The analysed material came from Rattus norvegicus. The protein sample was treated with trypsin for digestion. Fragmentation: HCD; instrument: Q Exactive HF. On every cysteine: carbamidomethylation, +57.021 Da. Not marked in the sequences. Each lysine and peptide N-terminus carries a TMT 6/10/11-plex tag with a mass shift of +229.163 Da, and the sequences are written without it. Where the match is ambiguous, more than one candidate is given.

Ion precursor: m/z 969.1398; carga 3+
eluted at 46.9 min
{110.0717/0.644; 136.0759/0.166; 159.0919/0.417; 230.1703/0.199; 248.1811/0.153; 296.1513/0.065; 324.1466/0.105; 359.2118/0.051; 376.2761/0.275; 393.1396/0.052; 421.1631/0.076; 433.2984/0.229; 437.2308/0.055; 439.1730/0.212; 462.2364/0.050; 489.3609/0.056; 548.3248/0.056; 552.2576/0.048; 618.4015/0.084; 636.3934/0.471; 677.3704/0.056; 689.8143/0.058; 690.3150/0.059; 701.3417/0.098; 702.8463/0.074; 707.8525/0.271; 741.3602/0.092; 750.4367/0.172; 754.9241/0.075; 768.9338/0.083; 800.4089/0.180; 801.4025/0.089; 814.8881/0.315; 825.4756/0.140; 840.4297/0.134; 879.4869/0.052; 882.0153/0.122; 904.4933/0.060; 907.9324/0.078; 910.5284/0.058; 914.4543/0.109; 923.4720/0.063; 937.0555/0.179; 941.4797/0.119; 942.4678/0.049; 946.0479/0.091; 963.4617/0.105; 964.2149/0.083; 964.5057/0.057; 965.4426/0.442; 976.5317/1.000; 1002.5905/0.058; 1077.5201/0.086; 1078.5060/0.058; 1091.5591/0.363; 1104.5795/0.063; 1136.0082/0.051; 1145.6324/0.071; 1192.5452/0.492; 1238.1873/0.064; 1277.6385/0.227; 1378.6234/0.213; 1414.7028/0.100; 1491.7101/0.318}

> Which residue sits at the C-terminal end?
Lysine (K).

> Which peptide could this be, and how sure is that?
ENNNVNYDWIHWDPENPYK - 0.99

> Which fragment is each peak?
y1: 376.2761
y3: 636.3934
y4: 750.4367
y5: 879.4869
y6: 976.5317
y7: 1091.5591
y8: 1277.6385
y9: 1414.7028
y9(2+): 707.8525
b1: 359.2118
b4: 701.3417
b5: 800.4089
b6: 914.4543
b7: 1077.5201
b8: 1192.5452
b9: 1378.6234
b10: 1491.7101
b11(2+): 814.8881
b12(2+): 907.9324
b13(2+): 965.4426
prec-NH3(3+): 963.4617
internal HW-CO: 296.1513
internal HW: 324.1466
internal NYD: 393.1396
internal WIH: 437.2308
internal HWD: 439.1730
internal DWIH: 552.2576
imm. H: 110.0717
imm. Y: 136.0759
imm. W: 159.0919
tag ion: 230.1703

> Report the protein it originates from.
1,4-alpha-glucan branching enzyme (Gbe1, A0A0G2JTB2), residues 167 to 185.

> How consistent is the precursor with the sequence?
theoretical_mz=969.1364; error=+3.5 ppm.

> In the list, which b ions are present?
b1, b4, b5, b6, b7, b8, b9, b10, b11, b12 and b13.

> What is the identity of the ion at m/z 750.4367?
m/z: 750.4367 | Ion: y4 | Description: the last 4 residues (NPYK), charge 1+